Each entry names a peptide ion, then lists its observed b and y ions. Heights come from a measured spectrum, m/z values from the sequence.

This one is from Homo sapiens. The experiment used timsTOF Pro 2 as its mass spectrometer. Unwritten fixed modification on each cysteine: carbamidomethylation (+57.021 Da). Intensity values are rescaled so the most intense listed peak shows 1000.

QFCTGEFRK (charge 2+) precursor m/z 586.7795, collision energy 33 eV
276.134(406) b2|436.165(537) b3|450.282(428) y3|579.325(360) y4|594.234(349) b5|
636.346(628) y5|737.394(1000) y6|897.425(554) y7|1026.446(160) b8|1044.493(611) y8

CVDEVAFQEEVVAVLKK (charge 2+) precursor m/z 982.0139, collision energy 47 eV
375.133(402) b3|388.292(492) y3|487.360(391) y4|504.176(1000) b4|603.244(369) b5|
657.466(486) y6|674.281(207) b6|821.350(492) b7|885.577(520) y8|949.408(458) b8|
1014.619(145) y9|1142.678(291) y10|1207.494(291) b10|1289.746(145) y11|1360.783(374) y12|
1405.630(391) b12|1459.852(285) y13|1476.667(61) b13

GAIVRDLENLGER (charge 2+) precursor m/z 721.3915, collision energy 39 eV
361.183(922) y3|474.267(987) y4|497.319(506) b5|588.310(870) y5|612.346(766) b6|
725.430(766) b7|830.437(1000) y7|854.473(545) b8|945.464(883) y8|968.516(740) b9|
1081.600(610) b10|1267.664(493) b12

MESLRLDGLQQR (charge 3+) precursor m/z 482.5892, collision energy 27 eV
261.090(360) b2|303.178(297) y2|423.213(252) b7 2+|431.236(207) y3|493.281(346) y8 2+|
544.320(428) y4|549.823(479) y9 2+|593.339(1000) y10 2+|601.342(207) y5|657.860(813) y11 2+|
716.369(170) y6|829.453(207) y7|845.419(125) b7|902.440(150) b8|1015.524(193) b9

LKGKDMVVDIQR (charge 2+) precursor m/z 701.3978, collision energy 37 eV
242.186(788) b2|416.262(646) y3|427.303(646) b4|531.289(1000) y4|542.330(982) b5|
630.357(398) y5|673.370(655) b6|729.425(876) y6|772.439(531) b7|860.466(611) y7|
871.507(363) b8|975.493(496) y8|986.534(319) b9|1099.618(584) b10|1103.588(655) y9|
1160.609(770) y10|1227.677(319) b11

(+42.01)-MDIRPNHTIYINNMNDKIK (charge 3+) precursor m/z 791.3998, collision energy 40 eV
388.292(358) y3|402.169(278) b3|453.716(434) b7 2+|488.748(439) y8 2+|503.319(462) y4|
504.240(458) b8 2+|558.270(302) b4|560.782(736) b9 2+|617.362(236) y5|626.821(580) y10 2+|
642.314(1000) b10 2+|655.323(278) b5|683.363(330) y11 2+|698.856(788) b11 2+|733.887(283) y12 2+|
748.402(335) y6|755.877(637) b12 2+|769.366(179) b6|812.899(443) b13 2+|862.445(274) y7|
906.425(410) b7|976.488(420) y8|992.954(552) b16 2+|1007.473(156) b8|1057.001(325) b17 2+|
1089.572(109) y9|1113.543(118) b18 2+|1252.635(302) y10|1283.620(330) b10|1365.719(42) y11|
1396.704(198) b11|1466.767(42) y12|1603.826(42) y13

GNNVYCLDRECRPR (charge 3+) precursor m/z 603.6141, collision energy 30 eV
286.115(482) b3|437.227(772) y6 2+|494.741(447) y7 2+|631.298(614) y9 2+|712.830(1000) y10 2+|
762.364(675) y11 2+|819.385(710) y12 2+|936.388(307) b8